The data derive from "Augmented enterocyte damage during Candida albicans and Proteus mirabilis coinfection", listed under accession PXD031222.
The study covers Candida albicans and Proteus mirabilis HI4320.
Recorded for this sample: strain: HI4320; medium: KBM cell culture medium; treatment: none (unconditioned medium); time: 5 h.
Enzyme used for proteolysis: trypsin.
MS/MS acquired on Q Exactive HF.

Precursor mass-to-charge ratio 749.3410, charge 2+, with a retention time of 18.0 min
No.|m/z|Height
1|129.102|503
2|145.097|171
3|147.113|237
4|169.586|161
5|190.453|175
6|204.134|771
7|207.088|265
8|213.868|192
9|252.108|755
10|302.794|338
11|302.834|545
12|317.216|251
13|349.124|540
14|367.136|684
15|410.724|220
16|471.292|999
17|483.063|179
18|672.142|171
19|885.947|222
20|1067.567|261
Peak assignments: 129.102 is y1-H2O | 147.113 is y1 | 204.134 is y2 | 252.108 is b2 | 317.216 is y3 | 349.124 is b3-H2O | 367.136 is b3 | 471.292 is y5
First choice: HNDPTNSM(+15.99)NPGIGK
Estimated confidence: 90%
Share of listed intensity explained: 62%
Bonds covered: 6 of 13
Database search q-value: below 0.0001
Residues whose order the peaks leave open: H1-N2, P4-N9, P10-G11